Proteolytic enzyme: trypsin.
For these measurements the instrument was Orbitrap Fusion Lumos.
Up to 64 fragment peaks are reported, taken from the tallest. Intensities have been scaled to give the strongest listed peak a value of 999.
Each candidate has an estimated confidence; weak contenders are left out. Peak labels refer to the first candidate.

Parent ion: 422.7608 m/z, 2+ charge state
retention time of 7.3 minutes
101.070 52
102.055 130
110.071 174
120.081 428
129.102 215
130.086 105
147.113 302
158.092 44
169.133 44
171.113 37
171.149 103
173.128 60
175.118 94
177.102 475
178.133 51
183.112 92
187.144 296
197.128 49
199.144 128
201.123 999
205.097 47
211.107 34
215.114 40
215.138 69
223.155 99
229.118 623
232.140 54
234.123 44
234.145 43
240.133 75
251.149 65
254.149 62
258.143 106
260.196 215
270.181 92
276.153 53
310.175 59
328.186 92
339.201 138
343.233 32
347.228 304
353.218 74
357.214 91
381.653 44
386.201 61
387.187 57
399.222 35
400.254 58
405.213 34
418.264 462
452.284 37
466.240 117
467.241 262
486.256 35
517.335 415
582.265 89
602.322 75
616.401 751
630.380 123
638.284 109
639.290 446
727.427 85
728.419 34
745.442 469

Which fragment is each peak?
147.113 = y1 +K; 260.196 = y2 +L; 347.228 = y3 +S; 418.264 = y4 +A; 517.335 = y5 +V; 616.401 = y6 +V; 745.442 = y7 +E; 229.118 = b2 +VE; 328.186 = b3 +V; 129.102 = y1-18; 130.086 = y1-17; 400.254 = y4-18; 727.427 = y7-18; 728.419 = y7-17; 211.107 = b2-18; 310.175 = b3-18; 201.123 = a2; 171.113 = int(VA); 171.149 = int(VV-28); 199.144 = int(VV); 240.133 = int(VAS-18); 258.143 = int(VAS); 270.181 = int(VVA); 357.214 = int(VVAS); 399.222 = int(EVVA); 102.055 = imm(E)

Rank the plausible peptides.
VEVVASLK, probability 99%

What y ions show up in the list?
y1, y2, y3, y4, y5, y6 and y7.

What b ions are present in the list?
b2 and b3.

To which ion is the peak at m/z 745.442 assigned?
The ion y7 gives the peak at m/z 745.442; it corresponds to the last 7 residues (EVVASLK), charge 1+.